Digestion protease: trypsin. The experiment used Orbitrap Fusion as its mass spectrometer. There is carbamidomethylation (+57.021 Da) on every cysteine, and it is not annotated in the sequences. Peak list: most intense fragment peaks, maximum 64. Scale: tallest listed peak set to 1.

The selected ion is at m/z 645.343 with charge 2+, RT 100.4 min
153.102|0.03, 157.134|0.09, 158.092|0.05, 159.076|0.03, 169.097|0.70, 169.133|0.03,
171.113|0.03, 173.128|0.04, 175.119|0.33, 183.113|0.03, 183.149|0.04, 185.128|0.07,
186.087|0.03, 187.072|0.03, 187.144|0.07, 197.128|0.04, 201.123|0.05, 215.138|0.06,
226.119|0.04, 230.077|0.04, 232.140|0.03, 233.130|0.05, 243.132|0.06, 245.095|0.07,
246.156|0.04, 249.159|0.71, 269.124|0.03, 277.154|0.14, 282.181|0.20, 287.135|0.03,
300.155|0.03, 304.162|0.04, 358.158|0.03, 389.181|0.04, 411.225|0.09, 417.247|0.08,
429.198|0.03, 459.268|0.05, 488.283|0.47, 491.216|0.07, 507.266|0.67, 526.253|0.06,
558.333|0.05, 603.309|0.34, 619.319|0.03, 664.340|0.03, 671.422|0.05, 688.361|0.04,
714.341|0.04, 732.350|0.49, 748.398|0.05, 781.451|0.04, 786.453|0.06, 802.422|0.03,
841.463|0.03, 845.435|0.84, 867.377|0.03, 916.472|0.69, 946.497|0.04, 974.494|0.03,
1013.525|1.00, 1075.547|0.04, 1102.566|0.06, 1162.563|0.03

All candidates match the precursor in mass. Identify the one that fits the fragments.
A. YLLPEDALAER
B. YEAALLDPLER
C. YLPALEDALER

YLPALEDALER, listed as C.

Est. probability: 99%
Peak labels: y9 1013.525; y7 845.435; a2 249.159; internal-PA 169.097; y8 916.472; y9(2+) 507.266; y6 732.350; y4 488.283; y5 603.309; y1 175.119; internal-LPA 282.181; b2 277.154; internal-PALE 411.225; internal-AL-CO 157.134; y3 417.247; internal-AL 185.128; internal-LE-CO 215.138; internal-PALED 526.253; internal-LE 243.132; b5 558.333; y1-NH3 158.092; y2 304.162; y6-H2O 714.341; internal-DA 187.072; internal-ALED 429.198; internal-DA-CO 159.076; internal-DAL 300.155; internal-LED 358.158; y2-NH3 287.135